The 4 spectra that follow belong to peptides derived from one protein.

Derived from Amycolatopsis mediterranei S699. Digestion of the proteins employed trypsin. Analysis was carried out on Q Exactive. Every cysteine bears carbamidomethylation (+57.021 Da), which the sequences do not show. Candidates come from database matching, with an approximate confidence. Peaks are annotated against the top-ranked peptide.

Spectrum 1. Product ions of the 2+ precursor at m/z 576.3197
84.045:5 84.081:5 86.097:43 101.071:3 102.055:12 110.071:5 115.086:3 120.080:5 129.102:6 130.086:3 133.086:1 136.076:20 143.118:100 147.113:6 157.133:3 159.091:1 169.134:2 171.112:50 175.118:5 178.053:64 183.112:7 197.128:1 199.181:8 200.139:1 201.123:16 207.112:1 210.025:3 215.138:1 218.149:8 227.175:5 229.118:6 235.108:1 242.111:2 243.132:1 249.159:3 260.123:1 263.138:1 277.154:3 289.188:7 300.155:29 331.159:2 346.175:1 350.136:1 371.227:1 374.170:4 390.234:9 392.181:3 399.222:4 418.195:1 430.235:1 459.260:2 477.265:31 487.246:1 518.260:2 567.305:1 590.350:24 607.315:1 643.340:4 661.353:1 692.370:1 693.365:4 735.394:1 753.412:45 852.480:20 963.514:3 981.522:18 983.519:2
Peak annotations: 84.05 imm(E-H2O), 84.08 imm(K-NH3), 86.10 imm(L/I), 102.06 imm(E), 129.10 y1-H2O, 130.09 y1-NH3, 136.08 imm(Y), 143.12 a2, 147.11 y1, 171.11 b2, 200.14 y2-H2O, 201.12 y2-NH3, 215.14 int(IE-CO), 218.15 y2, 229.12 int(EV), 242.11 int(STA-H2O), 243.13 int(IE), 249.16 int(YL-CO), 260.12 int(STA), 263.14 int(VY), 277.15 int(YL), 289.19 y3, 300.16 b3, 331.16 int(STAA), 371.23 a4, 374.17 int(EVY-H2O), 390.23 y4, 392.18 int(EVY), 399.22 b4, 459.26 y5-H2O, 477.27 y5, 590.35 y6, 735.39 y7-H2O, 753.41 y7, 852.48 y8, 963.51 y9-H2O, 981.52 y9
First choice: GIEVYLSTAAK, 99%

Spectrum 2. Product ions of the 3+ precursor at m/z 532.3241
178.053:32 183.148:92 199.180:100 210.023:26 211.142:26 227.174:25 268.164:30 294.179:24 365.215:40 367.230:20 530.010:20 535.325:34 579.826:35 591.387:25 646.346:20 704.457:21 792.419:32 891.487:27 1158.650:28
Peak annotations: 183.15 int(LP-CO), 199.18 a2, 211.14 int(LP), 227.17 b2, 268.16 y5²⁺, 294.18 y2, 365.22 y3, 367.23 int(PGLV), 535.33 y5, 579.83 y11²⁺, 591.39 b6, 646.35 y6-NH3, 792.42 y7, 891.49 y8, 1158.65 y11
First choice: ILPIPGLVEQGIAFK, 99%

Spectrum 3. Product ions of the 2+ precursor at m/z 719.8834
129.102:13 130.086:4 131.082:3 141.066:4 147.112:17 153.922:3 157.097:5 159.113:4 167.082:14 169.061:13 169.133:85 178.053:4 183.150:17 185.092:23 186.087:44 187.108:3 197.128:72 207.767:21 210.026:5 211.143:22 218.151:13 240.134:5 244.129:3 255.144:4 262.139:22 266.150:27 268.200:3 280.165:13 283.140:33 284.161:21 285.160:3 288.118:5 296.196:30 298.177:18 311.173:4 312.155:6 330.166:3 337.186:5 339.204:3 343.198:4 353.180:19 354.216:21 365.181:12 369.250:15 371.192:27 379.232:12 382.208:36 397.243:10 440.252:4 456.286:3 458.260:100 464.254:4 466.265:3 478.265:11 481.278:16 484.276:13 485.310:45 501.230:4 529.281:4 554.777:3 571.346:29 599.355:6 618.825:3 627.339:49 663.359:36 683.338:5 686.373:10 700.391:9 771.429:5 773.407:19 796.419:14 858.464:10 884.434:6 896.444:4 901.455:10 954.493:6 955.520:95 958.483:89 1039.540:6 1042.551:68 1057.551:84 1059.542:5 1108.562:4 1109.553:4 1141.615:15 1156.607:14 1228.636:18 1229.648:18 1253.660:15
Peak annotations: 129.10 y1-H2O, 130.09 y1-NH3, 147.11 y1, 157.10 int(VG), 169.06 b2-NH3, 169.13 int(PV-CO), 186.09 b2, 197.13 int(PV), 244.13 y2-H2O, 255.14 a3, 262.14 y2, 283.14 b3, 296.20 int(PVV), 311.17 int(NPV), 312.16 int(PVD), 343.20 y3-H2O, 365.18 b4-NH3, 382.21 b4, 440.25 y4-H2O, 458.26 y4, 464.25 b5-NH3, 481.28 b5, 529.28 y10²⁺, 571.35 y5, 618.83 y12-NH3²⁺, 627.34 y12²⁺, 686.37 y6, 773.41 y7, 884.43 y8-NH3, 901.46 y8, 958.48 y9, 1039.54 y10-H2O, 1057.55 y10, 1156.61 y11, 1253.66 y12
First choice: ANPVVGQSDLPVDK, 99%
Likely also present: IPSVSPSATNPGLAK, charge 2, m/z 719.90; its peaks: 211.14 b2, 218.15 y2, 298.18 b3, 397.24 b4, 484.28 b5, 485.31 y5, 599.36 y6, 858.46 y9, 954.49 b10, 955.52 y10, 1042.55 y11, 1108.56 b12, 1141.62 y12

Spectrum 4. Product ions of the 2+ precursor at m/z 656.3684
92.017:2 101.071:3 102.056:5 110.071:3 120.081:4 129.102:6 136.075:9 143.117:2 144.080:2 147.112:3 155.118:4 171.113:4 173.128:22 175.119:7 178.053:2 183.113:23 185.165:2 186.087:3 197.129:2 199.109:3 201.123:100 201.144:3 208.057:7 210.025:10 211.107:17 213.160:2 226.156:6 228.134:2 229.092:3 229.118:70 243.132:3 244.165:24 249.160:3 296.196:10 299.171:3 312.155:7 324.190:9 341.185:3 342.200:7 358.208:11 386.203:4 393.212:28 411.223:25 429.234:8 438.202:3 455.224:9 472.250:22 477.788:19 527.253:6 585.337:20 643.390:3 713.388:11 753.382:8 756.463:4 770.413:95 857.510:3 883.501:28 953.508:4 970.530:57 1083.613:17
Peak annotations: 101.07 imm(Q), 102.06 a1, 129.10 y1-H2O, 143.12 int(LG-CO), 147.11 y1, 171.11 int(LG), 185.17 int(VI-CO), 186.09 int(GQ), 201.12 a2, 211.11 b2-H2O, 213.16 int(VI), 226.16 y2-H2O, 228.13 int(IN), 229.09 int(NN), 229.12 b2, 244.17 y2, 299.17 int(LGQ), 324.19 b3-H2O, 341.19 y3-NH3, 342.20 b3, 358.21 y3, 386.20 int(SLGQ), 411.22 b4-H2O, 429.23 b4, 455.22 y4-NH3, 472.25 y4, 585.34 y5, 713.39 y6, 753.38 y7-NH3, 770.41 y7, 883.50 y8, 953.51 y9-NH3, 970.53 y9, 1083.61 y10
First choice: EVISLGQINNPK, 99%

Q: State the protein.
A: NADH dehydrogenase (RAM_42040, A0A9R0UDH5).

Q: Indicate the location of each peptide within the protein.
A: ILPIPGLVEQGIAFK (123-137), GIEVYLSTAAK (238-248), ANPVVGQSDLPVDK (276-289), EVISLGQINNPK (424-435).

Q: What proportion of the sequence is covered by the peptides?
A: 52 of 444 amino acid residues (12%).